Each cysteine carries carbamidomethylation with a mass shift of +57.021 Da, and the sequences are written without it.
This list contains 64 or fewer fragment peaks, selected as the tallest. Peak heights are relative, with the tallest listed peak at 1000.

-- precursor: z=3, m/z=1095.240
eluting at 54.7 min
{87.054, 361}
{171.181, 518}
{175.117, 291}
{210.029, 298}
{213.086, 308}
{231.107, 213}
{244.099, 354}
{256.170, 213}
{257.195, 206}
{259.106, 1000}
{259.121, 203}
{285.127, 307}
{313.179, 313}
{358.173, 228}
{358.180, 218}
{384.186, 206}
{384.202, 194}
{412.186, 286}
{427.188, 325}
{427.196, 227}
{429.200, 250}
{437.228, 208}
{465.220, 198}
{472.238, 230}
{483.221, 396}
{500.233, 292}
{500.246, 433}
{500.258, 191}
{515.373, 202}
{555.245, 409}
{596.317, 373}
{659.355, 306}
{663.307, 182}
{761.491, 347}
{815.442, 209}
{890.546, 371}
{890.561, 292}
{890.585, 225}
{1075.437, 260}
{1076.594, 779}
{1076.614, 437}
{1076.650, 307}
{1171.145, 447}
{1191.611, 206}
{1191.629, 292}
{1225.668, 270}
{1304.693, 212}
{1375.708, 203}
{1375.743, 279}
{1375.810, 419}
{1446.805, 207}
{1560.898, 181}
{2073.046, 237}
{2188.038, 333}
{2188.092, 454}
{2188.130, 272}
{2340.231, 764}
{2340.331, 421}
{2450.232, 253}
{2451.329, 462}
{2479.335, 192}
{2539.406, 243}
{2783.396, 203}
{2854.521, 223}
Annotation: y1 +R (175.117); y4 +KIV (515.373); y6 +FV (761.491); y7 +E (890.546); y9 +AD (1076.614); y10 +D (1191.629); y10++ (596.317); y12 +AL (1375.743); y13 +A (1446.805); y23++ (1171.145); b3 +SGN (259.106); b4 +V (358.173); b6 +AA (500.246); y24-H2O (2451.329); b5-NH3 (412.186); b6-NH3 (483.221); a3 (231.107); int(PDVDGA) (555.245); Imm-N (87.054)
First choice: SGNVAAIMAQPDVDGALIGGAALDADEFVKIVR
P(correct): 0.90
Formula: C143H235N39O47S | Theoretical neutral mass: 3282.6918 Da | Taxon: Streptomyces globisporus | Stretches of unproven order: S1-N3, I7-Q10, P11-G20, A22-L23, A25-D26, F28-V29, K30-V32

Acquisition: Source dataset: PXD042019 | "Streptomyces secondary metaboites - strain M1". The biological source of the sample is Streptomyces globisporus. Experimental condition: strain: M1 (rhizosphere isolate); material: mycelium (intracellular proteins); time: 3 days; extract: tryptic/Lys-C peptides of TCA-precipitated protein. The sample was digested using trypsin. The data come from TripleTOF 5600.